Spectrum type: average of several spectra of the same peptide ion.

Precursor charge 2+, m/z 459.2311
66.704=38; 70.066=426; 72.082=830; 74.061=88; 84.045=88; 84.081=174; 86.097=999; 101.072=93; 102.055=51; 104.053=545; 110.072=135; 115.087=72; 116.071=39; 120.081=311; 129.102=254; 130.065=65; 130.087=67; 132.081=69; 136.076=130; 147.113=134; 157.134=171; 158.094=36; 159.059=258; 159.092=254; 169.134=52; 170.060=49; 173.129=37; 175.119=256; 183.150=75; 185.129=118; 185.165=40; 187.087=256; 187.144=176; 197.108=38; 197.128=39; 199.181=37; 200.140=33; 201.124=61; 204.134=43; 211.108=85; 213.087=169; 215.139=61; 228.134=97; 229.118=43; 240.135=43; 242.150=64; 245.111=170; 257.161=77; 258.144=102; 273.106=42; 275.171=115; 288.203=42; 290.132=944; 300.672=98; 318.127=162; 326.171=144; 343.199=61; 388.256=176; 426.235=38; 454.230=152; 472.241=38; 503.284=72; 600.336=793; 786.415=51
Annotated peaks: Imm-L/I (86.097) | a2 (290.132) | y5 (600.336) | Imm-M (104.053) | Imm-P (70.066) | y1-H2O (129.102) | Imm-W (159.092) | y3 (388.256) | Imm-K-NH3 (84.081) | PD internal (213.087) | b2 (318.127) | PDLQ internal (454.230) | PDL internal (326.171) | y1 (147.113) | y2 (275.171) | y2-NH3 (258.144) | y5++ (300.672) | Imm-Q (101.072) | Imm-Q-NH3 (84.045) | y2-H2O (257.161) | y4 (503.284) | y1-NH3 (130.087) | LQ internal (242.150) | DL-CO internal (201.124) | y6 (786.415) | DL internal (229.118)
Best match: MWPDLQK
Confidence: firm
PTMs: none | Cleavages seen: 6 of 6 | Organism: Escherichia coli | Order not shown by the fragments: none

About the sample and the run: This sample is of Escherichia coli origin. Fragmentation was done with HCD.